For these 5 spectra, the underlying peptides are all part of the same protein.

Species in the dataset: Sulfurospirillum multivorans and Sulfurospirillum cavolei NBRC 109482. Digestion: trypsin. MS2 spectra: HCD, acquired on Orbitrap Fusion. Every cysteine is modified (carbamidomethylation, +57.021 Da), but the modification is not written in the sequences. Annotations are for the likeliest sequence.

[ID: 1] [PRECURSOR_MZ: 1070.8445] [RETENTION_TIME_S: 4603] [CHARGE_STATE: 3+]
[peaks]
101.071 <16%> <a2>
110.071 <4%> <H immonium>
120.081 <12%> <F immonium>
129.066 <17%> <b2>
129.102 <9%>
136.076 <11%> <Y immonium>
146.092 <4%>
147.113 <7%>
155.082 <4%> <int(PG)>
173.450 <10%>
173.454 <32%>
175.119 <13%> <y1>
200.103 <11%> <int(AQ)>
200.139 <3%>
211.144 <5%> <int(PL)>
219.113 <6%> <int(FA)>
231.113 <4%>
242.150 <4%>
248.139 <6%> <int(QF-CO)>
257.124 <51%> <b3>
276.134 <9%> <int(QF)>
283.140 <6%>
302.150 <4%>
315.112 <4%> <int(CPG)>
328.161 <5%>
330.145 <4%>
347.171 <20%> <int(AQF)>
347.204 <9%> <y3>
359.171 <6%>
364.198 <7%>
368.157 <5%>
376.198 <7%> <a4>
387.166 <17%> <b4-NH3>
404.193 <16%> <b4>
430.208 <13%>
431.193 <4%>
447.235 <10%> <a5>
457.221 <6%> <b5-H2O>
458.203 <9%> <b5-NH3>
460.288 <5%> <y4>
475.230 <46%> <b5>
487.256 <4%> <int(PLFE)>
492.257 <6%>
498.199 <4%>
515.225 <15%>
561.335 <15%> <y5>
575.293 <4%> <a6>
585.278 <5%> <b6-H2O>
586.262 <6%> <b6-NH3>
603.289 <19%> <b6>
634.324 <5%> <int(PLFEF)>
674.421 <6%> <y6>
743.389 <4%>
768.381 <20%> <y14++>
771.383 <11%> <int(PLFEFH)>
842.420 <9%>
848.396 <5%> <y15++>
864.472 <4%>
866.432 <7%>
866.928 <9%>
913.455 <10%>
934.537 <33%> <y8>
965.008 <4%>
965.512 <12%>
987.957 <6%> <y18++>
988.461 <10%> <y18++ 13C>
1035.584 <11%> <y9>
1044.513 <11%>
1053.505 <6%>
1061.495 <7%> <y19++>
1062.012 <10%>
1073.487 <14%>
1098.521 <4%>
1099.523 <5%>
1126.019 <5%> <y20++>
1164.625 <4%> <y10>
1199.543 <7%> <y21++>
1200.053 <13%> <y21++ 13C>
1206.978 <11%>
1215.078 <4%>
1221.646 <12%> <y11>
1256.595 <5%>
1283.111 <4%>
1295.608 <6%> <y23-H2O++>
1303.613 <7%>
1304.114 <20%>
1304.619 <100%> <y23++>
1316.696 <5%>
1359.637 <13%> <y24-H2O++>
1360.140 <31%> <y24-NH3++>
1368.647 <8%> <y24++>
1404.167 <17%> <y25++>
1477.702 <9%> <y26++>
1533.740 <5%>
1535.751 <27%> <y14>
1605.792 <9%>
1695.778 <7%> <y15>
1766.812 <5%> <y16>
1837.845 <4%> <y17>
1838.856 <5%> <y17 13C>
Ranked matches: {"GAQFAQPLFEFHAACPGCGETPYITLATR": "almost certain"}

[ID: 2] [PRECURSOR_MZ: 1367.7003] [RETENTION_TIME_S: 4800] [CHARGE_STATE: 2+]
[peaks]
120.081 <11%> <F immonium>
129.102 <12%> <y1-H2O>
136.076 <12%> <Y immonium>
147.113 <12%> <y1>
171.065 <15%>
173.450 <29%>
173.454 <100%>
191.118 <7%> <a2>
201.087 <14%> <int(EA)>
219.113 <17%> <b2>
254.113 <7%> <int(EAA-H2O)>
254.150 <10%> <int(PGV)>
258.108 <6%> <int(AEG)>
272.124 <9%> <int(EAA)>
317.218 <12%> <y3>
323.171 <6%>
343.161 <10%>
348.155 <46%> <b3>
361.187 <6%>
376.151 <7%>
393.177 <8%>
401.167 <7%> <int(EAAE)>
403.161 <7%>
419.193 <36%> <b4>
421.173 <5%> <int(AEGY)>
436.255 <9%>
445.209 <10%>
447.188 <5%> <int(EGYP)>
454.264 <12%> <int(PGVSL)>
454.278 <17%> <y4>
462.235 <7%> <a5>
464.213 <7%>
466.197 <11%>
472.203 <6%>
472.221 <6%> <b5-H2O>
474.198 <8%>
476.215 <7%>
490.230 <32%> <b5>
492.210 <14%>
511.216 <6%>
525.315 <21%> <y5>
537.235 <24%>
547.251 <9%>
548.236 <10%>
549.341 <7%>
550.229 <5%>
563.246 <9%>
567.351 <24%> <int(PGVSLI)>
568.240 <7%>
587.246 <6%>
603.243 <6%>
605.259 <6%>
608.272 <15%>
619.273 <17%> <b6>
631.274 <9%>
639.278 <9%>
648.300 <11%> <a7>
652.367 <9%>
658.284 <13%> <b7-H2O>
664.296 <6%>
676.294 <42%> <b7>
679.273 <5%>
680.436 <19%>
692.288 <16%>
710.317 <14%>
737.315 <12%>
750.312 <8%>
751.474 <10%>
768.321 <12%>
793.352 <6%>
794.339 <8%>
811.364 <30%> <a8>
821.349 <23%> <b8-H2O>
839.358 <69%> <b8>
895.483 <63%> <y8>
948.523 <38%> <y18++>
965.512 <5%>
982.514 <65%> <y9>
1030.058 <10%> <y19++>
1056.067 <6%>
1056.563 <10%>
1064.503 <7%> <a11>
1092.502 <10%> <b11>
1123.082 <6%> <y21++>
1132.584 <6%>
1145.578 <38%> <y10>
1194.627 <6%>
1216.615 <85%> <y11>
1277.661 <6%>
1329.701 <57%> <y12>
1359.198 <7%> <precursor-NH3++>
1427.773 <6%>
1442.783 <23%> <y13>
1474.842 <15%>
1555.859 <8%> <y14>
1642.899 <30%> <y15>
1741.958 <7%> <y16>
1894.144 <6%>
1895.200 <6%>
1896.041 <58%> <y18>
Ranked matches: {"AFEAAEGYPGVSLIIAYSPCIAHGIK": "almost certain"}

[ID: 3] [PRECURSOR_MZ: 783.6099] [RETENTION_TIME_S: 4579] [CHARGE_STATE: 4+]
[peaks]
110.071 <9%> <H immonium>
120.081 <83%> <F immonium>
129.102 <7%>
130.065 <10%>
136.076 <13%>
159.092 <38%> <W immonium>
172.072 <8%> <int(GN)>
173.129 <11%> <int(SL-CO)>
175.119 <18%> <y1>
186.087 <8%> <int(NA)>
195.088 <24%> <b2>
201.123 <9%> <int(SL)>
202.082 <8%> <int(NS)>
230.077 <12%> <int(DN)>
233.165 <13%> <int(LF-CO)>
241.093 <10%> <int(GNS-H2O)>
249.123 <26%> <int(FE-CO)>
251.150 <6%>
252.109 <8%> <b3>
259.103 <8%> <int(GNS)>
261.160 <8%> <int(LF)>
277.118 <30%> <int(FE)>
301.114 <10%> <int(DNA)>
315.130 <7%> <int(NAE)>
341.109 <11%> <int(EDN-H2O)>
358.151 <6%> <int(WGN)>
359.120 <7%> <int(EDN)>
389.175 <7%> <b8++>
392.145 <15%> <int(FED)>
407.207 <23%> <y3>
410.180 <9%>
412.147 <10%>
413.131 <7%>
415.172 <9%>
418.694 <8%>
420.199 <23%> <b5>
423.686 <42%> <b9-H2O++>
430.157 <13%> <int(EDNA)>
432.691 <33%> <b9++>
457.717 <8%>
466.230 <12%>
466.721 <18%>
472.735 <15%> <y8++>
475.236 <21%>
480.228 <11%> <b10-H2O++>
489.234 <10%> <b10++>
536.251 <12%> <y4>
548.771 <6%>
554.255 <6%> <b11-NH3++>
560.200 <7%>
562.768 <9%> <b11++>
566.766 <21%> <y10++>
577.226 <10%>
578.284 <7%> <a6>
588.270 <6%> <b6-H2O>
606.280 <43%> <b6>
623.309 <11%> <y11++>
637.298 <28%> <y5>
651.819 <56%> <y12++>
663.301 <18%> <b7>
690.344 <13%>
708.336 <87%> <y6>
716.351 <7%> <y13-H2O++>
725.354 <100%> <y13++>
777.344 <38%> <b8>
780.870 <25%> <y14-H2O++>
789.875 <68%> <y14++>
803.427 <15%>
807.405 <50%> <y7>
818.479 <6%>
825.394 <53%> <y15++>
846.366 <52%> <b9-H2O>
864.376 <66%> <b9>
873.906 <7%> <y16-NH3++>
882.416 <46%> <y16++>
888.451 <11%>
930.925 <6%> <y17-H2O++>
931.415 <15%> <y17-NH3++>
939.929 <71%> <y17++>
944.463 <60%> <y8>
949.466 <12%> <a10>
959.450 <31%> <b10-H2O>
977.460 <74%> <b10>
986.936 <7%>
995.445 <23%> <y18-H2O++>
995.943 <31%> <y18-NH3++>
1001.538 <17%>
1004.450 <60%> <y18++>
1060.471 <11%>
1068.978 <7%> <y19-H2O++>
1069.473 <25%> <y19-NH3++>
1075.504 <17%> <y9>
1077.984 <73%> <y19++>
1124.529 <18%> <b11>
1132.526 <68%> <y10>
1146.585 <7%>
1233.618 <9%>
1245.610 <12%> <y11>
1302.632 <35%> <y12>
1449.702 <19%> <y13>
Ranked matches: {"GHGPAWGNSLFEDNAEFGLGMHVATETMR": "almost certain"}

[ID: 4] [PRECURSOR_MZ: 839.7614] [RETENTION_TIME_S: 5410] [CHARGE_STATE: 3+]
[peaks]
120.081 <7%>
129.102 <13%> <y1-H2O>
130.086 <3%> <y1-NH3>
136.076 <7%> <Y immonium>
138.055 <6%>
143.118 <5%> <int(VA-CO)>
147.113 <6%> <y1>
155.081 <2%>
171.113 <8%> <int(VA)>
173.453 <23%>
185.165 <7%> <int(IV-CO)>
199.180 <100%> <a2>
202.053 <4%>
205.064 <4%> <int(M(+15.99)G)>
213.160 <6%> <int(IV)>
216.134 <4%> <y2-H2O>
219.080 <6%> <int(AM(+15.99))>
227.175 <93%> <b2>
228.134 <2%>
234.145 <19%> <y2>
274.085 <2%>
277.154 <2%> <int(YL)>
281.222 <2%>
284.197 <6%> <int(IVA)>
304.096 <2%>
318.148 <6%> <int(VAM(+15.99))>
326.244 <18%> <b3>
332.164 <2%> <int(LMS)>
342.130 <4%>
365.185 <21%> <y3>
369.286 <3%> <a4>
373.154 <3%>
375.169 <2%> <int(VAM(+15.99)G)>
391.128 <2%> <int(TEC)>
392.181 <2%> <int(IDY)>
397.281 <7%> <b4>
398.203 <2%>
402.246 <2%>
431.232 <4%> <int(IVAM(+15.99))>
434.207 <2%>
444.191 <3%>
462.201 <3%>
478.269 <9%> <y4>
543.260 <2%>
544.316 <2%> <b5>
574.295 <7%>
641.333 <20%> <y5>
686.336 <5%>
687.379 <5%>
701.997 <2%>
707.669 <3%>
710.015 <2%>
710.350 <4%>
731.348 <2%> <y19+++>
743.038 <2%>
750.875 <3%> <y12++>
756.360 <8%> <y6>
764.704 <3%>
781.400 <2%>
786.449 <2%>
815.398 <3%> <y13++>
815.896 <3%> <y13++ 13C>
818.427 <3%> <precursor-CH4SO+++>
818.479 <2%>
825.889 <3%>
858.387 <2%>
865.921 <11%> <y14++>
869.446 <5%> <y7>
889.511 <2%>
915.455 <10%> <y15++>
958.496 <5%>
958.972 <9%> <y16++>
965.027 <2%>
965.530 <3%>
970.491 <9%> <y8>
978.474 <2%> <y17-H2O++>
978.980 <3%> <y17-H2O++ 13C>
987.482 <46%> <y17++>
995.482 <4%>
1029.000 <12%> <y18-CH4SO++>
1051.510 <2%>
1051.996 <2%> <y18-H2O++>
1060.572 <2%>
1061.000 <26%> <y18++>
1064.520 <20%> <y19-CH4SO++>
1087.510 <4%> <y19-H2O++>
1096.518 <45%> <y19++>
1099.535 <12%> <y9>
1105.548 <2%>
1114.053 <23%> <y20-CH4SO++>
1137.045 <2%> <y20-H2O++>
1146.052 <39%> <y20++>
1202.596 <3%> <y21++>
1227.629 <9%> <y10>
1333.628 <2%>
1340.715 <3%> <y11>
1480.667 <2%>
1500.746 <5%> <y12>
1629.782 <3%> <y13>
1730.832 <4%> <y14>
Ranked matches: {"IIVAM(+15.99)GSVTECLKETIDYLMSK": "almost certain"}

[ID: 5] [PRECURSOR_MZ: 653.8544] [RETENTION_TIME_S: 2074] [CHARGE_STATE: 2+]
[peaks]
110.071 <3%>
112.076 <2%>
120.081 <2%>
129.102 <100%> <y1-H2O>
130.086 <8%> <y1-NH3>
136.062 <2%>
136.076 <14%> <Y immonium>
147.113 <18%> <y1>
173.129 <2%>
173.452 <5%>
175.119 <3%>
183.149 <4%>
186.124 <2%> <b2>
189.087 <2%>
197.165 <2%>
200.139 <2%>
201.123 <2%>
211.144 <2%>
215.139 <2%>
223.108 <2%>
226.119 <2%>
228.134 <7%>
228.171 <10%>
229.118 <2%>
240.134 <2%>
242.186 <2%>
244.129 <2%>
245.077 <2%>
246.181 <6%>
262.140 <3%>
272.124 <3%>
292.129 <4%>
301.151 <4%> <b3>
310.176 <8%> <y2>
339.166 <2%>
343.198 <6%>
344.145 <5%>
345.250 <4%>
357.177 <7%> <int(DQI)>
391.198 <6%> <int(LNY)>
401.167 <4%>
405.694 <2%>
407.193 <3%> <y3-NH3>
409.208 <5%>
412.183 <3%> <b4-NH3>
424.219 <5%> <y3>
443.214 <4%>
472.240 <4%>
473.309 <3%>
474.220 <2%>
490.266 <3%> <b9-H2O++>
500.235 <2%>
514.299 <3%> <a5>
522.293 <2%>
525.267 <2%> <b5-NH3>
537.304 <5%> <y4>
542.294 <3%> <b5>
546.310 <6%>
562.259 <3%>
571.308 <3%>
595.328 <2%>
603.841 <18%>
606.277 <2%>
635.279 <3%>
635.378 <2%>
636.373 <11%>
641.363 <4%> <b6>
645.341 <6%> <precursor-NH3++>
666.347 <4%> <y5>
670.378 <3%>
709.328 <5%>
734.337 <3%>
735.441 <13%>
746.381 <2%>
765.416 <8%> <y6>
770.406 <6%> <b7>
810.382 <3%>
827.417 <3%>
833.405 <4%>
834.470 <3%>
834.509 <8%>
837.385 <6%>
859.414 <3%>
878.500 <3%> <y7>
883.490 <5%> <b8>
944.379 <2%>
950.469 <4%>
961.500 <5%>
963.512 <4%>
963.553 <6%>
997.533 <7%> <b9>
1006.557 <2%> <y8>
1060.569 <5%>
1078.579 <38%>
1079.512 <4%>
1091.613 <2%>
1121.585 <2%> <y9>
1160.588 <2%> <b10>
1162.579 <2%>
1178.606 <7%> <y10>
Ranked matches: {"KGDQIVELNYK": "almost certain"}
Probably mixed in: VKDEVVYQVVK [z=2] - 228.17 -> b2, 246.18 -> y2, 343.20 -> b3, 345.25 -> y3, 472.24 -> b4, 473.31 -> y4, 571.31 -> b5, 636.37 -> y5, 670.38 -> b6, 735.44 -> y6, 834.51 -> y7, 961.50 -> b8, 963.55 -> y8, 1060.57 -> b9, 1078.58 -> y9

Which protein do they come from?
Pyruvate-ferredoxin/flavodoxin oxidoreductase (por, A0AA86AQI5, Sulfurospirillum multivorans).

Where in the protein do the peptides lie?
IIVAMGSVTECLKETIDYLMSK (272-293), KGDQIVELNYK (592-602), GAQFAQPLFEFHAACPGCGETPYITLATR (806-834), GHGPAWGNSLFEDNAEFGLGMHVATETMR (867-895), AFEAAEGYPGVSLIIAYSPCIAHGIK (1060-1085).

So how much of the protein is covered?
117 of 1187 residues; coverage 10%.